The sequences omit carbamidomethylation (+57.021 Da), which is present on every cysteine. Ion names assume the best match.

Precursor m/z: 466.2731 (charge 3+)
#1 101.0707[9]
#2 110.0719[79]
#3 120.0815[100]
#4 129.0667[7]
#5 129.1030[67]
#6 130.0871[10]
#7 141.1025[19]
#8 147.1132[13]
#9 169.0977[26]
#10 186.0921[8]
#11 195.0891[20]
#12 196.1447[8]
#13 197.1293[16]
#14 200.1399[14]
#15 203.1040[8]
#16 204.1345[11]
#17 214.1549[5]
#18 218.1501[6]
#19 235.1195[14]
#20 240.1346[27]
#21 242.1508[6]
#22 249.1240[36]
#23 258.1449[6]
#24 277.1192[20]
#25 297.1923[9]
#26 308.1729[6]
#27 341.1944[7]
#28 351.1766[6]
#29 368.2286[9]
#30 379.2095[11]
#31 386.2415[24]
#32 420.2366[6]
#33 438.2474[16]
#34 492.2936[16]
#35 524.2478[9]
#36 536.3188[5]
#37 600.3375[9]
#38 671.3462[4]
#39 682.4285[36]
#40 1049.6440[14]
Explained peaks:
147.1132  y1
218.1501  y2
386.2415  y4
682.4285  y7
1049.6440  y11
277.1192  b2
129.1030  y1-H2O
130.0871  y1-NH3
200.1399  y2-H2O
368.2286  y4-H2O
249.1240  a2
240.1346  int APA
297.1923  int AKP
536.3188  int PAAKPA
120.0815  immonium F
Interpretation: FEAPAAKPAKPAAK 90%
Elemental formula: C65H105N17O17; Precursor mass error: +7.2 ppm; Share of listed intensity explained: 54%; Bond coverage: 6 of 13; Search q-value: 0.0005; Stretches of unproven order: F1-E2, P4-K7, P8-K10, P11-A12
Probable co-eluting peptide: HGIAIPHGK [z=2] - b2 195.0891, y2 204.1345, b3 308.1729, y3 341.1944, b4 379.2095, y4 438.2474, b5 492.2936

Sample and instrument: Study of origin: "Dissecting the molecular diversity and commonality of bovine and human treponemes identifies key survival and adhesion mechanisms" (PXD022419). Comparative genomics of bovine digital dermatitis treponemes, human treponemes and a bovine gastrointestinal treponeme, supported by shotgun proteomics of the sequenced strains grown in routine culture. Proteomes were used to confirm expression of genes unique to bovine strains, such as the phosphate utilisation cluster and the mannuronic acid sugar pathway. Recorded for this sample: material: cell pellet. Proteins were proteolysed with trypsin. Instrument of acquisition: Q Exactive.